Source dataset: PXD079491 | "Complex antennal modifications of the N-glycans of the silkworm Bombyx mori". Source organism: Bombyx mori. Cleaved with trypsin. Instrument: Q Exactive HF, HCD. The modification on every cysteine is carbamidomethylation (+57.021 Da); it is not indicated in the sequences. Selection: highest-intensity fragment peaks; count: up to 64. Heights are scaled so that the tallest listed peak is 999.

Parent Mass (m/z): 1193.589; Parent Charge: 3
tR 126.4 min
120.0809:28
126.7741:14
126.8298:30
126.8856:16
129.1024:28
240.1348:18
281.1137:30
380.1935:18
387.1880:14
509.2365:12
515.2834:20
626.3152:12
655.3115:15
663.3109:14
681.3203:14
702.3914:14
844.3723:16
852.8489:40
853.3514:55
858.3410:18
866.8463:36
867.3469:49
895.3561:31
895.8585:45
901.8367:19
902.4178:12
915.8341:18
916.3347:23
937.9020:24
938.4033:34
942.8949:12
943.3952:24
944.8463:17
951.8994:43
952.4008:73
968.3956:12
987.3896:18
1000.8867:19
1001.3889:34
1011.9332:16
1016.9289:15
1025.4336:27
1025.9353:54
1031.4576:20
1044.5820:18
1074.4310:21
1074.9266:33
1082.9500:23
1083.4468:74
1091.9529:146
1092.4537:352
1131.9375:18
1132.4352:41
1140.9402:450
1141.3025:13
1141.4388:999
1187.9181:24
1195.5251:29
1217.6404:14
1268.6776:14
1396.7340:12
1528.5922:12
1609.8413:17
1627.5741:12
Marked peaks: 380.19 -> b3, 509.24 -> b4, 663.31 -> b6-H2O, 681.32 -> b6, 702.39 -> y8, 1044.58 -> y12, 1187.92 -> precursor-NH3^3, 1217.64 -> y27^2, 1268.68 -> y14, 1396.73 -> y15, 1609.84 -> y18
Best candidate: EIHETAYWN[Deamidated]GVAANQNAVAAAQSHSAAISGAAAAVR, more likely than not, 65%; else EIHETAYWNGVAANQNAVAAAQSHSAAISGAAAAVR with an M+1 precursor, less likely, 10%
A deamidated peptide is hard to tell from a heavier isotope of the unmodified one.